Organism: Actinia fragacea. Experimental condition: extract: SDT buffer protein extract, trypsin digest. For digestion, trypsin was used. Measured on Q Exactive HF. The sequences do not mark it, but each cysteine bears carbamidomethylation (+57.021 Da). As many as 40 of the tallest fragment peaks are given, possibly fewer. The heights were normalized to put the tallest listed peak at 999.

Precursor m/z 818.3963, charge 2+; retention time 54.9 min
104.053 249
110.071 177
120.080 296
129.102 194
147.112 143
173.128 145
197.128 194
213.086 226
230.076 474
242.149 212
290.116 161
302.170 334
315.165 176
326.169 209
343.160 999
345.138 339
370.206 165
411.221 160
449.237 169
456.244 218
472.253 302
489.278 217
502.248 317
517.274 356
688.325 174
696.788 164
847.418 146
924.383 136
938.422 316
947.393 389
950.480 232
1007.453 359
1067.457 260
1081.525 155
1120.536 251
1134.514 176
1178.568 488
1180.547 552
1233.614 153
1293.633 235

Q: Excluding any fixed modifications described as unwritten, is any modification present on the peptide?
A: The answer is no.

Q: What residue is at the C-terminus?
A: Lysine (K)

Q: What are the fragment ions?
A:
y1 147.112
y3 411.221
y6 688.325
y8 938.422
y9 1067.457
y10 1180.547
y11 1293.633
b2 230.076
b3 343.160
b4 456.244
y1-H2O 129.102
a3 315.165

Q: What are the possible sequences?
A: NDLILESYGGYTYK
Est. probability: 99%

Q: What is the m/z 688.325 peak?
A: What appears at m/z 688.325 is y6, namely the last 6 residues (GGYTYK), charge 1+.